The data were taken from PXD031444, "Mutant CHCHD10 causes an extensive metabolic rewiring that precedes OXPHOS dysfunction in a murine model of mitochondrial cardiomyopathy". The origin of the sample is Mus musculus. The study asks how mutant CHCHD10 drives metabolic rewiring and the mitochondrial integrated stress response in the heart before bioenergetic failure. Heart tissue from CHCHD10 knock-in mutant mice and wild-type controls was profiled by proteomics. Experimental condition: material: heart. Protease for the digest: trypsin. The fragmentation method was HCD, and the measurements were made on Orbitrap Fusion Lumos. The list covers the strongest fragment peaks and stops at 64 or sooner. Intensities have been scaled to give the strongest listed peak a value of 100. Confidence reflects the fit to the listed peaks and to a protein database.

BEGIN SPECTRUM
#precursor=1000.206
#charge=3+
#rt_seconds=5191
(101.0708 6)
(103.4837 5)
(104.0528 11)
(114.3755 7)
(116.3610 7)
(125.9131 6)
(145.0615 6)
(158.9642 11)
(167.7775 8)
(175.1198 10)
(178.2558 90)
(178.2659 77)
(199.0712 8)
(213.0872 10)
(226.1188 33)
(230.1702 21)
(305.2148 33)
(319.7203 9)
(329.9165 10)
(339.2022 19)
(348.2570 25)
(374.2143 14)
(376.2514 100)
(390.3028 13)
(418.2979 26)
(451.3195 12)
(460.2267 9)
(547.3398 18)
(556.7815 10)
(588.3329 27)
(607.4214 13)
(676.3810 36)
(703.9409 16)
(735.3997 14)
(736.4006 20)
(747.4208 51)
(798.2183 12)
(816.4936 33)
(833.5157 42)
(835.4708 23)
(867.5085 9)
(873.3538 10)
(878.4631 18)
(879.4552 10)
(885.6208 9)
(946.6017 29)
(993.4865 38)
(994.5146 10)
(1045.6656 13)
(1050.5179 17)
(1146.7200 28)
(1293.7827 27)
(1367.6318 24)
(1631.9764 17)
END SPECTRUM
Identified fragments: y1 +R (175.1198) | y2 +K[TMTpro] (607.4214) | y4 +PE (833.5157) | y5 +L (946.6017) | y6 +V (1045.6656) | y7 +T (1146.7200) | y8 +F (1293.7827) | y9++ +L (703.9409) | y11 +PQ (1631.9764) | y11++ (816.4936) | b1 +[TMTpro]-I (418.2979) | b2 +E (547.3398) | b3 +E (676.3810) | b4 +A (747.4208) | b5 +M (878.4631) | b6 +D (993.4865) | b7 +G (1050.5179) | b10 +SET (1367.6318) | a1 (390.3028) | int GS (145.0615) | int PQ (226.1188) | int PQL (339.2022) | imm. Q (101.0708) | imm. M (104.0528) | tag ion (305.2148)
Matches:
1) [TMTpro]-IEEAMDGSETPQLFTVLPEK[TMTpro]R (0.99)
Molecular formula: C120[13C]14H218N28[15N]4O42S
Monoisotopic mass: 2997.5978 Da
Intensity explained: 50%
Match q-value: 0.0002
Observed mass: 2997.596 Da